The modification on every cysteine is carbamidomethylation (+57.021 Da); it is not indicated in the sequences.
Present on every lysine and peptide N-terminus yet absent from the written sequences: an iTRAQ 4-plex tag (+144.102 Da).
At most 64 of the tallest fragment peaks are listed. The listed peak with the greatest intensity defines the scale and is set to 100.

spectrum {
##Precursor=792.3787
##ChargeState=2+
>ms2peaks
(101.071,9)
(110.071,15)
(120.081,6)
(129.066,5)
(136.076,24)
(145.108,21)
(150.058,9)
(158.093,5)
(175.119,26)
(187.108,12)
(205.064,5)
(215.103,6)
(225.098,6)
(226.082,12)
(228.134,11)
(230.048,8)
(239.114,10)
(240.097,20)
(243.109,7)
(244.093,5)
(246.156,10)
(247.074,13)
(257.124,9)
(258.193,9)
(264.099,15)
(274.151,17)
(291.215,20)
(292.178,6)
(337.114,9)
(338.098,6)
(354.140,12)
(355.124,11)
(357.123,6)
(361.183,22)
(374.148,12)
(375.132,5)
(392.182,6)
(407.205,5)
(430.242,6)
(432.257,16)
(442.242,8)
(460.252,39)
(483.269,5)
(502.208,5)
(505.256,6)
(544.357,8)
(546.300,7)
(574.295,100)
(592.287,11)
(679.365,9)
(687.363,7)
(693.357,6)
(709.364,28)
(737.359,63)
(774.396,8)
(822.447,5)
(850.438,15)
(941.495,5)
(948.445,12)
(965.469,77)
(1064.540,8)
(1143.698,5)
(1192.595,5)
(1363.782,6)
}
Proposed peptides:
1. ESVNYLDVQQNM	confident
Modified residues: only the fixed ones | Backbone bonds with an ion: 11 of 11 | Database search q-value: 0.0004 | Measured neutral mass: 1582.743 Da | Order not shown by the fragments: none
Assignments:
101.071: immonium Q
136.076: immonium Y
145.108: whole tag
150.058: y1
187.108: internal SV
215.103: internal DV
228.134: internal VQ
243.109: internal QN
246.156: a1
247.074: y2-NH3
257.124: internal QQ
264.099: y2
274.151: b1
361.183: b2
374.148: y3-H2O
375.132: y3-NH3
392.182: internal YLD
432.257: a3
442.242: b3-H2O
460.252: b3
502.208: y4-H2O
546.300: a4
574.295: b4
709.364: a5
737.359: b5
822.447: a6
850.438: b6
948.445: b7-NH3
965.469: b7
1064.540: b8
1192.595: b9

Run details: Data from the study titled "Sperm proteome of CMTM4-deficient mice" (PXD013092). This sample is of Mus musculus origin. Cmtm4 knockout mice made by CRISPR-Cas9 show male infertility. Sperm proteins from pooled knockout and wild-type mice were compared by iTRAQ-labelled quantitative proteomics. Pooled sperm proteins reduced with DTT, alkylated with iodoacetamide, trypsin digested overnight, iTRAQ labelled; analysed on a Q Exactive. Proteolysis: trypsin. The experiment used Q Exactive as its mass spectrometer.